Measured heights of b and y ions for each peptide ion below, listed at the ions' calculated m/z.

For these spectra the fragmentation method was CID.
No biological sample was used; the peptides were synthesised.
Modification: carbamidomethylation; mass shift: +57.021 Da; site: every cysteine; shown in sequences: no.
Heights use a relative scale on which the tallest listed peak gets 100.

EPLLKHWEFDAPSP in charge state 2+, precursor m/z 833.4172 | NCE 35
```
300.155   51 [y3]
340.187   1 [b3]
371.193   47 [y4]
453.271   4 [b4]
486.219   4 [y5]
517.277   1 [b8²⁺]
543.238   2 [y9²⁺]
581.366   7 [b5]
590.811   2 [b9²⁺]
633.288   18 [y6]
648.325   8 [b10²⁺]
663.828   8 [y11²⁺]
683.843   15 [b11²⁺]
718.425   8 [b6]
720.370   14 [y12²⁺]
732.370   16 [b12²⁺]
762.330   17 [y7]
768.896   45 [y13²⁺]
775.886   100 [b13²⁺]
904.504   11 [b7]
948.410   13 [y8]
1033.547   18 [b8]
1085.469   25 [y9]
1180.615   13 [b9]
1213.564   19 [y10]
1295.642   43 [b10]
1326.648   6 [y11]
1366.679   76 [b11]
1439.732   1 [y12]
1463.732   1 [b12]
1536.785   1 [y13]
1550.764   1 [b13]
```

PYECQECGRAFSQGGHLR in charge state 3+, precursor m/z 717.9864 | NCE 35
```
213.135   1 [y3²⁺]
261.123   13 [b2]
270.156   1 [y5²⁺]
288.203   1 [y2]
334.185   1 [y6²⁺]
377.701   3 [y7²⁺]
390.166   14 [b3]
425.262   2 [y3]
482.283   3 [y4]
486.754   1 [y9²⁺]
539.305   17 [y5]
550.197   8 [b4]
564.805   6 [y10²⁺]
590.729   9 [b9²⁺]
593.315   18 [y11²⁺]
626.248   17 [b10²⁺]
667.363   9 [y6]
678.255   7 [b5]
743.298   3 [b12²⁺]
754.395   23 [y7]
801.881   41 [y14²⁺]
807.298   13 [b6]
807.327   13 [b13²⁺]
835.838   1 [b14²⁺]
901.464   15 [y8]
932.878   4 [b16²⁺]
967.328   4 [b7]
972.501   8 [y9]
1027.950   100 [y17²⁺]
1128.602   1 [y10]
1180.451   1 [b9]
1185.624   1 [y11]
1251.488   1 [b10]
1398.557   1 [b11]
1485.589   1 [b12]
1613.647   1 [b13]
```

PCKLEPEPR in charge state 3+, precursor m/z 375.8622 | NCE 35
```
136.589   1 [y2²⁺]
175.119   5 [y1]
193.596   1 [b3²⁺]
201.111   1 [y3²⁺]
249.637   68 [y4²⁺]
250.138   68 [b4²⁺]
258.091   7 [b2]
272.172   100 [y2]
314.158   1 [y5²⁺]
314.660   16 [b5²⁺]
363.186   9 [b6²⁺]
386.186   6 [b3]
401.214   5 [y3]
427.707   51 [b7²⁺]
434.748   4 [y7²⁺]
476.234   1 [b8²⁺]
498.267   94 [y4]
499.270   31 [b4]
514.763   23 [y8²⁺]
627.310   2 [y5]
628.312   17 [b5]
725.365   1 [b6]
740.394   3 [y6]
854.408   1 [b7]
```

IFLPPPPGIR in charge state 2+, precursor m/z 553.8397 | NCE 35
```
175.119   1 [y1]
261.160   15 [b2]
270.169   2 [y5²⁺]
288.203   1 [y2]
318.695   4 [y6²⁺]
345.224   1 [y3]
367.221   100 [y7²⁺]
374.244   17 [b3]
423.763   32 [y8²⁺]
442.277   1 [y4]
471.297   2 [b4]
497.298   1 [y9²⁺]
539.330   3 [y5]
568.349   1 [b5]
636.383   7 [y6]
665.402   1 [b6]
733.436   44 [y7]
762.455   1 [b7]
819.476   1 [b8]
846.520   4 [y8]
932.560   1 [b9]
993.588   1 [y9]
```